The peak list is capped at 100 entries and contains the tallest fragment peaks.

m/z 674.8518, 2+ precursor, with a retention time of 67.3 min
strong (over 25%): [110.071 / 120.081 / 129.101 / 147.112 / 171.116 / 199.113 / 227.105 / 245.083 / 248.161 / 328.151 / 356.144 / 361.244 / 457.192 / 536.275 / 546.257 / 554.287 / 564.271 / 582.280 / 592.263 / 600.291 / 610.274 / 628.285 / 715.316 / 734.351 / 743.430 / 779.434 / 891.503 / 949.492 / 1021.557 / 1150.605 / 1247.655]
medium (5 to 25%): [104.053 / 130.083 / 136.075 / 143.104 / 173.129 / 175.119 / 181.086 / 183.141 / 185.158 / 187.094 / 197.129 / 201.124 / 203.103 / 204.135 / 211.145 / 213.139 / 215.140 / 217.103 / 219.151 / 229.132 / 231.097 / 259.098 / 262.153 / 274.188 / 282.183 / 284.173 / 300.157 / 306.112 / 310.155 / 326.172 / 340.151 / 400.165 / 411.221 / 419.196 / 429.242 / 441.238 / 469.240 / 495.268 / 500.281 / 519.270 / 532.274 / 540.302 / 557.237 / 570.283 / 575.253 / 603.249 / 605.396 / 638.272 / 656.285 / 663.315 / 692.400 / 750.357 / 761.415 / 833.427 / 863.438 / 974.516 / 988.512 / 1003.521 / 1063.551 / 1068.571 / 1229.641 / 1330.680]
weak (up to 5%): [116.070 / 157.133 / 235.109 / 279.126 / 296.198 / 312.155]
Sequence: TPEEISSMILTK
Probability: 99%
Modified residues: none
Calculated monoisotopic mass: 1347.6956 Da
Error: -4.8 ppm
Share of listed intensity explained: 32%
Cleavages seen: 9 of 11
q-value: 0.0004
Peak annotations: y1+ +K (147.112) | y2+ +T (248.161) | y3+ +L (361.244) | y6+ +SMI (692.400) | y7+ +S (779.434) | y9+ +EI (1021.557) | y10+ +E (1150.605) | y11+ +P (1247.655) | b3+ +TPE (328.151) | b4+ +E (457.192) | b5+ +I (570.283) | y1-H2O+ (129.101) | y7-H2O+ (761.415) | y11-H2O+ (1229.641) | a2+ (171.116) | a3+ (300.157) | internal-SSM (306.112) | internal-PEE (356.144) | internal-ISSM (419.196) | immonium M (104.053)

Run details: The digesting enzyme was trypsin.